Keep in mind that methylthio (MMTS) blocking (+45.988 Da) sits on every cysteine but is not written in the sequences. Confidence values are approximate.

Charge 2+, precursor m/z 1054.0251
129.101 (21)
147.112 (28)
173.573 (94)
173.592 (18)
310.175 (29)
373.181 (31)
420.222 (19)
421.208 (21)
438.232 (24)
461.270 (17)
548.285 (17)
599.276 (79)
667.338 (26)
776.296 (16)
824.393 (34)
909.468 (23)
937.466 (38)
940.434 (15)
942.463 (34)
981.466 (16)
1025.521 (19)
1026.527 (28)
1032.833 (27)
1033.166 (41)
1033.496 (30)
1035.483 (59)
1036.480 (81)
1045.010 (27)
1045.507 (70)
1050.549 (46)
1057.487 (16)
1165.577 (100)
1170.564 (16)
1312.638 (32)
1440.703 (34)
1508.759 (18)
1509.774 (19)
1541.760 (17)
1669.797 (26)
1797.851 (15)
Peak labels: y1 147.112, y2 310.175, y3 438.232, y5 667.338, y7 942.463, y8 1057.487, y9 1170.564, y12 1508.759, b3 373.181, b5 599.276, b7 824.393, b8 937.466, b9 1050.549, b10 1165.577, b11 1312.638, b12 1440.703, b13 1541.760, b14 1669.797, b15 1797.851, y1-H2O 129.101, y3-H2O 420.222, y3-NH3 421.208, a8 909.468, precursor-H2O(2+) 1045.010, precursor-NH3(2+) 1045.507, y12 M+1 1509.774
First choice: RSEPEPQILDFQTQQYK [secure]
PTMs: none
Elemental formula: C93H143N25O31
Calculated mass: 2106.0382 Da
Cleavages seen: 12 of 16
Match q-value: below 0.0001

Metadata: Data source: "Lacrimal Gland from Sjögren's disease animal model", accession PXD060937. The specimen is from Mus musculus. Recorded for this sample: material: lacrimal gland; strain: BALB/c; health: healthy control; time: 38 weeks of age; extract: urea lysate, S-Trap tryptic digest. The sample was digested using trypsin. Fragmentation: HCD; instrument: Orbitrap Fusion ETD.